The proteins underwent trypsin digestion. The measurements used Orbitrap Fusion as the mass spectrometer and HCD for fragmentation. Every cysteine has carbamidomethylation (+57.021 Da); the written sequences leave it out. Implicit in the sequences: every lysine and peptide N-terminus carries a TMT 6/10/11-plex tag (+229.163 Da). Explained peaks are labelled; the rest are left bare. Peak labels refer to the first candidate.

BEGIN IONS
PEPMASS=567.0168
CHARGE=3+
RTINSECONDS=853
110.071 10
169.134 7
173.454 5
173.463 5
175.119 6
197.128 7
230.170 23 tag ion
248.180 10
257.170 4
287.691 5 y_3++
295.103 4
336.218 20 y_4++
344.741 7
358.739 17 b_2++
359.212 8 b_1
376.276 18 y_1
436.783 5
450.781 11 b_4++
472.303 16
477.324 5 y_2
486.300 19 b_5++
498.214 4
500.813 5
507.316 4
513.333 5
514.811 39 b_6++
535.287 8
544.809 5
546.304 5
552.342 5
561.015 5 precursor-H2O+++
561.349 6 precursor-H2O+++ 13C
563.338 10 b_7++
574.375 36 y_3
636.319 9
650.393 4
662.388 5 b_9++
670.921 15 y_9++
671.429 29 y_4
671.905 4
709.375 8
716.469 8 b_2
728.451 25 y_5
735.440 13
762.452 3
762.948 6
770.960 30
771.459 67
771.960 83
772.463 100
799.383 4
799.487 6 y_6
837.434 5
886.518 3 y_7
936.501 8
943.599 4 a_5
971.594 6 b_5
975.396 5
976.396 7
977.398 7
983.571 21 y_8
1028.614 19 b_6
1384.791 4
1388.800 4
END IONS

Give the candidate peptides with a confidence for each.
EKPSAGPPTK, 0.99

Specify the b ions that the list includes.
b1, b2, b4, b5, b6, b7 and b9.